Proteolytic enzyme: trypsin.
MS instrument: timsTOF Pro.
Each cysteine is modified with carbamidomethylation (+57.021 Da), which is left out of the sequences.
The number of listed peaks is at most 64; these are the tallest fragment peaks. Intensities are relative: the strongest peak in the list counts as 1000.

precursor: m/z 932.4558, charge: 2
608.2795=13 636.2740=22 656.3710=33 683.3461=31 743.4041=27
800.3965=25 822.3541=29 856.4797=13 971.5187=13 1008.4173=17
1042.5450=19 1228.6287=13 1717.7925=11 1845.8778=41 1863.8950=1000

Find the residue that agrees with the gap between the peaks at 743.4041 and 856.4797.
The separation is 113.0756, consistent with leucine or isoleucine (L/I) at residue mass 113.0841.

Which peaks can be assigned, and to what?
608.2795 (a(5)), 636.2740 (b(5)), 656.3710 (y(7)), 683.3461 (y(13)++), 743.4041 (y(8)), 800.3965 (y(15)++), 822.3541 (b(6)), 856.4797 (y(9)), 971.5187 (y(10)), 1008.4173 (b(8)), 1042.5450 (y(11)), 1228.6287 (y(12)), 1717.7925 (b(16)), 1863.8950 (prec)

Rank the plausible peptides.
1. TYFSHWADLSPGGAQVK (almost certain, 99%)

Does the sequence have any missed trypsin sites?
Count: 0.